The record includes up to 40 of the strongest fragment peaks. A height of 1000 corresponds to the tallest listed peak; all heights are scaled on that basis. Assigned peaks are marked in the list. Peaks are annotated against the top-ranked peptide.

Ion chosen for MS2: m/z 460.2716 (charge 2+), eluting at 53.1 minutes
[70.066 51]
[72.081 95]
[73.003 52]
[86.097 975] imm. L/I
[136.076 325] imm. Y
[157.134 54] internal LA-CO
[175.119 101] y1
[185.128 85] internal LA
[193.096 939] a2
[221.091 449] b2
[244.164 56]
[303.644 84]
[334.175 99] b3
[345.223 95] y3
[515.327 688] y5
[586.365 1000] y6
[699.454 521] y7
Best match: GYLAGLGLR
Assignment confidence: confident, 99%
Next best: none found
Modified residues: none
Formula: C42H70N12O11
Theoretical neutral mass: 918.5287 Da
Precursor error: -0.1 ppm
Matched intensity: 94%
Bond coverage: 5 of 8
Order taken from the database: G1-Y2, G5-L6, G7-L8

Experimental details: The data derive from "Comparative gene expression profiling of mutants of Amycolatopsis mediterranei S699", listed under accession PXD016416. Organism of origin: Amycolatopsis mediterranei S699. Cells lysed in SDS/DTT buffer with heat-freeze cycles and bead beating, acetone/TCA precipitation, trypsin digestion (in-solution or in-gel), nanoLC C18 reversed-phase with data-dependent MS/MS on an Orbitrap. Sample conditions: material: cells. Enzymatic digestion was performed using trypsin. The instrument in this experiment was Q Exactive.